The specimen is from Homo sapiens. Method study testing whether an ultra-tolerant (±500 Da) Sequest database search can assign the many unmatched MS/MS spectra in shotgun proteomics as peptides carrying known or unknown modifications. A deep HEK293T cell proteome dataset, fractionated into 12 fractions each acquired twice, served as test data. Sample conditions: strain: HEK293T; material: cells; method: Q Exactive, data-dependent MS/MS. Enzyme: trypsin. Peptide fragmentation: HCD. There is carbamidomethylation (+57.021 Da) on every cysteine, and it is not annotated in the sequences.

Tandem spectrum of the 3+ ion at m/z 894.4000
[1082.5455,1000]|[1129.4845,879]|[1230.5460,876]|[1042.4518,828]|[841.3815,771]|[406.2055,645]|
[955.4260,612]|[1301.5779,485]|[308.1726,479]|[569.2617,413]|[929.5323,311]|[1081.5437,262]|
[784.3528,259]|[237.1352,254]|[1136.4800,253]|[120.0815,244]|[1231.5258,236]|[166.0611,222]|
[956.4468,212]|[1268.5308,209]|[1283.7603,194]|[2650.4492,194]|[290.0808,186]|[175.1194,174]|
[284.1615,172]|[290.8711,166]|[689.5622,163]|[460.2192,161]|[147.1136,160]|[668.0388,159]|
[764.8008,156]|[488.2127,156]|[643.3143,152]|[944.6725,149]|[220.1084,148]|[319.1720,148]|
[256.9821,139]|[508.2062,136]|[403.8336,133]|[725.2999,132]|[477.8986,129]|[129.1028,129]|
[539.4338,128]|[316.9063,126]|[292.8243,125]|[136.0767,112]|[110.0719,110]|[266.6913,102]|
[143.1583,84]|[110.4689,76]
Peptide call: FSASDLTNGADGMLATSSNGSQYSGSR (99%)
PTMs: none
Formula: C108H169N33O45S
Error: +4.1 ppm
Share of listed intensity explained: 50%
Protein match: Transcription factor Dp-1 (TFDP1, Q14186)
Position in protein: 359-385
Protein's organism: Homo sapiens
Precursor neutral mass: 2680.178 Da
Peak labels: 120.08 -> F immonium; 136.08 -> Y immonium; 175.12 -> y1; 319.17 -> y3; 406.21 -> y4; 508.21 -> b5; 569.26 -> y5; 784.35 -> y7; 841.38 -> y8; 955.43 -> y9; 1042.45 -> y10; 1129.48 -> y11; 1136.48 -> b12; 1230.55 -> y12; 1301.58 -> y13